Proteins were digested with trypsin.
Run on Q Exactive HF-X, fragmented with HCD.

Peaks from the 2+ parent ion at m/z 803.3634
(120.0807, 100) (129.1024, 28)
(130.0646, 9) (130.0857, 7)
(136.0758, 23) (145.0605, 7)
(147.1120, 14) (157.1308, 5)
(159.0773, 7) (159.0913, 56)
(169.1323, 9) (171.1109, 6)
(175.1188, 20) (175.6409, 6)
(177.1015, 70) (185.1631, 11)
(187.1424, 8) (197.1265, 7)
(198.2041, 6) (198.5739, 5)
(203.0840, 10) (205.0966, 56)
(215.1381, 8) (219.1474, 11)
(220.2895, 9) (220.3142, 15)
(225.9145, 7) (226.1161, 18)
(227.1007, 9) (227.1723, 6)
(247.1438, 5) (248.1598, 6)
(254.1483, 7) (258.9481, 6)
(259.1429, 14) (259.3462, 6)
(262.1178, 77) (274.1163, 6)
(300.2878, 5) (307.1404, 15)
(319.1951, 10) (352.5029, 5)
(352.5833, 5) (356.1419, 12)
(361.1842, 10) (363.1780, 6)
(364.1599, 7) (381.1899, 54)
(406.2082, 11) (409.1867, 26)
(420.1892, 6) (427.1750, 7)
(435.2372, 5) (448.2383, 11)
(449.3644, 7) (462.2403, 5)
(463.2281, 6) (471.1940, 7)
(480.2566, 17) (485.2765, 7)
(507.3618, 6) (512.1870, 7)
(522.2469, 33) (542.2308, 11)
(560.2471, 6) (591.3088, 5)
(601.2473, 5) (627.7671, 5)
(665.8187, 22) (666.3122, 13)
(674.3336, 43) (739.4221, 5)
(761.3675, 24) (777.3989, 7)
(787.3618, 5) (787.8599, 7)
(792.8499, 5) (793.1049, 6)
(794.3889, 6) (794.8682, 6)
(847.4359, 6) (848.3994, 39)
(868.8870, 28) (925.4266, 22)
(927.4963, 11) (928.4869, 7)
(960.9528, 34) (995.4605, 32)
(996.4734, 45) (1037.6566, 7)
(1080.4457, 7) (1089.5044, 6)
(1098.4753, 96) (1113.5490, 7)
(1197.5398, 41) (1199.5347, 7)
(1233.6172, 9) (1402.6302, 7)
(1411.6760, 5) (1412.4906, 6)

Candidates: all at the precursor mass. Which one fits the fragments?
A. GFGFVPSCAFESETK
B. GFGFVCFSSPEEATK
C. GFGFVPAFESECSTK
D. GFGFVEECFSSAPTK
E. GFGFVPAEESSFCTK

B, which is GFGFVCFSSPEEATK. The b and y ions that match come to 7 for A, 14 for B, 7 for C, 7 for D and 7 for E.

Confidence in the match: near certain, 99%
Peaks accounted for: 120.0807 = immonium F, 129.1024 = y1-H2O, 130.0857 = y1-NH3, 147.1120 = y1, 177.1015 = a2, 203.0840 = int VC, 205.0966 = b2, 219.1474 = int FV-CO, 227.1007 = int PE, 247.1438 = int FV, 248.1598 = y2, 262.1178 = b3, 319.1951 = y3, 356.1419 = int PEE, 381.1899 = y7++, 409.1867 = b4, 448.2383 = y4, 560.2471 = y5-NH3, 674.3336 = y6, 761.3675 = y7, 848.3994 = y8, 995.4605 = y9, 1098.4753 = y10, 1197.5398 = y11